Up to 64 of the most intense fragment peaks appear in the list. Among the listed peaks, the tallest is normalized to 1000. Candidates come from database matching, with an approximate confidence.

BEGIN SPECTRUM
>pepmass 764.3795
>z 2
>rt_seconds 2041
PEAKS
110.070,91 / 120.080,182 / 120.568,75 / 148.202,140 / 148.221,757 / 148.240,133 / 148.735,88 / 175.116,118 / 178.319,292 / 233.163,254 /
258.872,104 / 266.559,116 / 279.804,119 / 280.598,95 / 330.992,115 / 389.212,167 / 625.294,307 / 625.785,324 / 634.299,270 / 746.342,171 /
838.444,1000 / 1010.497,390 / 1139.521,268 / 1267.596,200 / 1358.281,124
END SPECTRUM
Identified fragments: y1 (175.116) | y8 (838.444) | y10 (1010.497) | y11 (1139.521) | y12 (1267.596) | y12++ (634.299) | b3 (389.212) | y12-H2O++ (625.294) | y12-NH3++ (625.785) | a2 (233.163) | imm. H (110.070) | imm. F (120.080)
Best candidate: FIQEGDPTIGHSAR 0.90
Mods: none | Calculated monoisotopic mass: 1526.7478 Da | Precursor mass error: -2.2 ppm | Bonds covered: 5 of 13 | Measured neutral mass: 1526.744 Da | Order not shown by the fragments: F1-I2, G5-D6, P7-A13

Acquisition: The study's record names Yarrowia lipolytica and Rhodotorula toruloides. Digestion was done with trypsin. MS2 fragmentation method: HCD.